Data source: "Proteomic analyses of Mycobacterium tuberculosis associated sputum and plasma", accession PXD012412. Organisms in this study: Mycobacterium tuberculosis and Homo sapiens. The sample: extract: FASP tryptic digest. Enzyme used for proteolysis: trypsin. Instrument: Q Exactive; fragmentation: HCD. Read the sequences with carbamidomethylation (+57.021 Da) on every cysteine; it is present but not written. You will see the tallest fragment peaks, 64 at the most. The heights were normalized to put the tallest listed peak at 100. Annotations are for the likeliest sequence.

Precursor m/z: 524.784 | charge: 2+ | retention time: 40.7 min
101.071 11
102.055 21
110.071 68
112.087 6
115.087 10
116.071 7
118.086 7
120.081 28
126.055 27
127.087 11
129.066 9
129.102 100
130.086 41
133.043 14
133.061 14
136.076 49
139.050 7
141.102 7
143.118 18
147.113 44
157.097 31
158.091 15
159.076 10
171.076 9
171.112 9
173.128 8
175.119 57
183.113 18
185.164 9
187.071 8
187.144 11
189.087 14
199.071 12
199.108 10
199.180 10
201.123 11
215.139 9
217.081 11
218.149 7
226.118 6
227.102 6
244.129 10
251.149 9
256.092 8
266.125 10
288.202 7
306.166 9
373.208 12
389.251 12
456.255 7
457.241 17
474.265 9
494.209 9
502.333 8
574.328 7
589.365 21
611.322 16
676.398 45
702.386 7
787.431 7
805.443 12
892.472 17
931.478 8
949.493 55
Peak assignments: 175.119 -> y(1) +R, 288.202 -> y(2) +L, 389.251 -> y(3) +T, 502.333 -> y(4) +L, 589.365 -> y(5) +S, 676.398 -> y(6) +S, 805.443 -> y(7) +E, 892.472 -> y(8) +S, 949.493 -> y(9) +G, 157.097 -> b(2) +VG, 244.129 -> b(3) +S, 158.091 -> y(1)-17, 787.431 -> y(7)-18, 931.478 -> y(9)-18, 226.118 -> b(3)-18, 129.102 -> a(2), 102.055 -> imm(E), 112.087 -> imm(R-17)
Possible peptides:
1. VGSESSLTLR 0.99
PTMs: none
Elemental formula: C43H77N13O17
Share of listed intensity explained: 40%
Cleavages seen: 9 of 9
Protein match: Scavenger receptor cysteine-rich domain-containing protein DMBT1 (DMBT1, Q9UGM3)
Position in protein: 725-734
Measured neutral mass: 1047.553 Da
Cleavage: one end was not made by the enzyme
Residues whose order the peaks leave open: none